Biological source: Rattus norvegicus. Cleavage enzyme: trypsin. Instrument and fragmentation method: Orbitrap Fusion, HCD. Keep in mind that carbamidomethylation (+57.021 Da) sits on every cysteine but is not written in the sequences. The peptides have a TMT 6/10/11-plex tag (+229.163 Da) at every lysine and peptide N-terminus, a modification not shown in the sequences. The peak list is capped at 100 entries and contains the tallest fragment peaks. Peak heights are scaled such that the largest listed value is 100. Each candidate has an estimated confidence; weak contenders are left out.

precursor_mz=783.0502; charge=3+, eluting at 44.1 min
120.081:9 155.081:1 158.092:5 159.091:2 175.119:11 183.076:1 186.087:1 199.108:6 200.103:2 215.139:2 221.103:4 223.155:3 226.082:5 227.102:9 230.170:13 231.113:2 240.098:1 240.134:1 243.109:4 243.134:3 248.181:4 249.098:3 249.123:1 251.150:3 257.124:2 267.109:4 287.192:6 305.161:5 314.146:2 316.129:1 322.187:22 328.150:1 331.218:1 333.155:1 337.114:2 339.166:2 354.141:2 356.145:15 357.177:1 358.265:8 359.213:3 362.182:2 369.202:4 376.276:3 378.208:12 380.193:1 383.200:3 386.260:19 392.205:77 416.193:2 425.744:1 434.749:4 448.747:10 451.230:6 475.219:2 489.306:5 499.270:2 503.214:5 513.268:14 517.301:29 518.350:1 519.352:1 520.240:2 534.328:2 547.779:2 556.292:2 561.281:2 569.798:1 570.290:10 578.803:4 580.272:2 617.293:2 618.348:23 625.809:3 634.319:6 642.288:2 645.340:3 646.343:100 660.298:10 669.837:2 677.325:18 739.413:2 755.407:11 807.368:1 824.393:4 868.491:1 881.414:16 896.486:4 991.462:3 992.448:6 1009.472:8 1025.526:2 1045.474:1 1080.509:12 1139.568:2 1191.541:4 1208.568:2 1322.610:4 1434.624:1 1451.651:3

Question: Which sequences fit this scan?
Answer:
  GVMEHLENQAQGFPEEFR	confident, 99%

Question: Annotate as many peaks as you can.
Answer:
imm F: 120.081
y1-17: 158.092
y1: 175.119
internal QG: 186.087
internal PE-28: 199.108
internal QA: 200.103
internal LE-28: 215.139
internal HL-28: 223.155
internal PE: 227.102
whole tag: 230.170
internal NQ: 243.109
internal LE: 243.134
internal EH-18: 249.098
internal HL: 251.150
internal AQG: 257.124
internal EH: 267.109
b1: 287.192
y2-17: 305.161
internal NQA: 314.146
y2: 322.187
internal QGF: 333.155
y5(2+): 339.166
internal PEE: 356.145
internal LEN: 357.177
a2: 358.265
internal EHL-18: 362.182
internal EHL: 380.193
b5-18(2+): 383.200
b2: 386.260
b5(2+): 392.205
b6(2+): 448.747
y3: 451.230
a3: 489.306
internal FPEE: 503.214
b7(2+): 513.268
b3: 517.301
b8-18(2+): 561.281
b8(2+): 570.290
y4: 580.272
a4: 618.348
b9-17(2+): 625.809
b9(2+): 634.319
b4: 646.343
y5-17: 660.298
b10(2+): 669.837
y5: 677.325
y6-17: 807.368
y6: 824.393
a6: 868.491
y7: 881.414
b6: 896.486
y8-18: 991.462
y8-17: 992.448
y8: 1009.472
b7: 1025.526
y9: 1080.509
b8: 1139.568
y10-17: 1191.541
y10: 1208.568
y11: 1322.610
y12-17: 1434.624
y12: 1451.651

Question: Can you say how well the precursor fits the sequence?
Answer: m/z (calc) = 783.0495; error = +0.9 ppm.

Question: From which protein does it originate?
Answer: Spectrin beta chain (LOC314251, A6HCB4), residues 797 to 814; it is shared, with other genes numbering 1.